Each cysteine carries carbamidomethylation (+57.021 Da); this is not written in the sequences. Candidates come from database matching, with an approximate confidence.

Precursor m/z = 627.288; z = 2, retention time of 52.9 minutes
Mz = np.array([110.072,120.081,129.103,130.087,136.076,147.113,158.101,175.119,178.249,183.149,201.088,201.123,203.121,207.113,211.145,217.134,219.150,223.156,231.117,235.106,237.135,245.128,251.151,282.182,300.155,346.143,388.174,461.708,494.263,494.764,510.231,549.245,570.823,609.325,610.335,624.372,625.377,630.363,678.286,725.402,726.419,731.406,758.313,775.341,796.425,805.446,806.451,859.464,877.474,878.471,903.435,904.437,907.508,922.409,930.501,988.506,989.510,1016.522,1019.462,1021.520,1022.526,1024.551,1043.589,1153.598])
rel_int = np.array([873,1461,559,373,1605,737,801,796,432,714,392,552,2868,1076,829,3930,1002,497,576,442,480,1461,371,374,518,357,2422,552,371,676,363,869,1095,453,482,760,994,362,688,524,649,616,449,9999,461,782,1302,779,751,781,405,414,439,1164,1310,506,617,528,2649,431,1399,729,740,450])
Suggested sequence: YAPFPEEMNR, probability 99%
Mods: none | Chemical formula: C56H80N14O17S | Cleavages seen: 6 of 9 | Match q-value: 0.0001 | Residues the ladder does not order: Y1-A2, E7-N9
Annotated peaks: 120.081 (Imm-F) | 136.076 (Imm-Y) | 175.119 (y1) | 207.113 (a2) | 235.106 (b2) | 388.174 (y6²⁺) | 461.708 (y7²⁺) | 510.231 (y8²⁺) | 549.245 (y4) | 678.286 (y5) | 758.313 (y6-NH3) | 775.341 (y6) | 922.409 (y7) | 1019.462 (y8)

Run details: organism=Moorella thermoacetica ATCC 39073. Enzyme: trypsin. The fragmentation method was HCD, and the measurements were made on Orbitrap Fusion Lumos.